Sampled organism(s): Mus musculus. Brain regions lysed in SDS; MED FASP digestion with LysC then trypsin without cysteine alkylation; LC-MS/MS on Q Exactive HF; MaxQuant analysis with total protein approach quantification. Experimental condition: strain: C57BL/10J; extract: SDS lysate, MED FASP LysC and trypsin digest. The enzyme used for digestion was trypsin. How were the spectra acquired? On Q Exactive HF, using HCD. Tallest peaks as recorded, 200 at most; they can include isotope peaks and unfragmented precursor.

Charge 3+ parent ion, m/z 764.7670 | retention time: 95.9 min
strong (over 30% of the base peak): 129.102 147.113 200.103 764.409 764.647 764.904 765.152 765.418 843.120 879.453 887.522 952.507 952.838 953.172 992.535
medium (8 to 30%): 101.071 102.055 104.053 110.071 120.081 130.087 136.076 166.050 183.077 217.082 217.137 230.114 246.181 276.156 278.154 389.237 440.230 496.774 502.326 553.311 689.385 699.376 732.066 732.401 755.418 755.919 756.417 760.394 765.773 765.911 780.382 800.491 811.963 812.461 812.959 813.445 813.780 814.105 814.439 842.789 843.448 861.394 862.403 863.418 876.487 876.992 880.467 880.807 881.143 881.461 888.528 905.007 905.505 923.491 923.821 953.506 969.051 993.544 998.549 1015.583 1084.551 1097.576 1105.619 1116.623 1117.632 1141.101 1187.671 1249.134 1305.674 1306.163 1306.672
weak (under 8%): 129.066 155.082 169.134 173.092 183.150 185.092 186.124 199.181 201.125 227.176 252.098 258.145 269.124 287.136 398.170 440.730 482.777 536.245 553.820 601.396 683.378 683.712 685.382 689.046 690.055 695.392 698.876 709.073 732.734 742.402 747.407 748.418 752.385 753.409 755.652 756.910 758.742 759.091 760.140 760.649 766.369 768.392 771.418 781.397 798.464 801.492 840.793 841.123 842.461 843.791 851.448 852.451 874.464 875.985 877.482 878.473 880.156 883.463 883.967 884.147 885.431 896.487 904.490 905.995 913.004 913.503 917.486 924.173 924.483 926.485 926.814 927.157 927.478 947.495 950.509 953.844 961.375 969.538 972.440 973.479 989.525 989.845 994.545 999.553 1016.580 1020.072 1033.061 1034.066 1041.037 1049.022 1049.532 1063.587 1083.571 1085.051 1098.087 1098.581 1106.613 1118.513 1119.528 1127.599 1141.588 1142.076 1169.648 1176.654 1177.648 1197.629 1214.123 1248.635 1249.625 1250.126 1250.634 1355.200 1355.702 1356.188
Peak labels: 101.071 imm Q; 102.055 imm E; 104.053 imm M; 110.071 imm H; 129.102 y1-18; 130.087 y1-17; 147.113 y1; 217.137 a2; 258.145 y2-18; 269.124 internal QSA-18; 276.156 y2; 287.136 internal QSA; 389.237 y3; 440.230 b8^2; 440.730 b8^2 isotope; 496.774 b9^2; 502.326 y4; 553.311 b10^2; 601.396 y5; 752.385 a7; 759.091 precursor-17^3; 780.382 b7; 800.491 y7; 801.492 y7 isotope; 879.453 b8; 887.522 y8; 888.528 y8 isotope; 992.535 b9; 993.544 b9 isotope; 994.545 b9 2nd isotope; 998.549 y9-17; 999.553 y9-17 isotope; 1015.583 y9; 1016.580 y9 isotope; 1105.619 b10; 1106.613 b10 isotope; 1116.623 y10; 1117.632 y10 isotope; 1169.648 y11-18; 1176.654 b11; 1177.648 b11 isotope; 1187.671 y11
Plausible peptides: {"IMAQHQAVLLATQSAQVLLEK": "99%"}
Formula: C101H174N28O30S
Monoisotopic mass: 2291.2671 Da
Error: +5.2 ppm
From protein: Dystonin (Dst, Q91ZU6)
Organism: Mus musculus
Precursor neutral mass: 2291.279 Da
Order taken from the database: I1-A7, A15-Q16